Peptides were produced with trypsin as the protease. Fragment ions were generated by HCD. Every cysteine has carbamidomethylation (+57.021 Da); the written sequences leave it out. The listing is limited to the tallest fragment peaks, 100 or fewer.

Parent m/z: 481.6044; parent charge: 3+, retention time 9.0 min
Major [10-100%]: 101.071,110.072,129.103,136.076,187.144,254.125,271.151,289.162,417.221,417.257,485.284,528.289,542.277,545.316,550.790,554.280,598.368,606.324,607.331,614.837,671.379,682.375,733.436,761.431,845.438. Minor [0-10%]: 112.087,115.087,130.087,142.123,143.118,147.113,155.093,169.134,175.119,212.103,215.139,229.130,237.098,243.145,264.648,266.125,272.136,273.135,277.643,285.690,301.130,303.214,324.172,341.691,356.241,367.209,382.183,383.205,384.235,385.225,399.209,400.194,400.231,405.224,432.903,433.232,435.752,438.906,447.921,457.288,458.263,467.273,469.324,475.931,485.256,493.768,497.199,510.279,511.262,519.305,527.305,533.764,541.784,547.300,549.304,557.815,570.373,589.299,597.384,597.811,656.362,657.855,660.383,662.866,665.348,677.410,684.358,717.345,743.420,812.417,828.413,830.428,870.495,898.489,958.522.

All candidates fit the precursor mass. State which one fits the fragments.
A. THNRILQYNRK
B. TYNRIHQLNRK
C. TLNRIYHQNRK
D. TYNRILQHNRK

C, that is, TLNRIYHQNRK.

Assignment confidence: secure
Ions assigned:
187.144 a2
110.072 Imm-H
545.316 y4
614.837 y9(2+)
485.284 b4
136.076 Imm-Y
761.431 b6
682.375 y5
606.324 y9-NH3(2+)
671.379 y10(2+)
733.436 a6
598.368 b5
129.103 y1-H2O
417.257 y3
101.071 Imm-Q
845.438 y6
528.289 y4-NH3
271.151 internal NR
341.691 y5(2+)
570.373 a5
662.866 y10-NH3(2+)
215.139 b2
243.145 b4(2+)
147.113 y1
384.235 internal LNR
665.348 y5-NH3
112.087 Imm-R-NH3
527.305 y4-H2O
399.209 internal QNR
130.087 y1-NH3
400.231 y3-NH3
898.489 b7
958.522 y7
266.125 internal HQ
301.130 internal YH
547.300 internal NRIY
870.495 a7
557.815 y8(2+)
475.931 precursor-NH3(3+)
303.214 y2
457.288 a4
467.273 b4-H2O
549.304 y8-NH3(2+)
828.413 y6-NH3
273.135 internal YH-CO
743.420 b6-H2O
447.921 y10(3+)
264.648 y4-NH3(2+)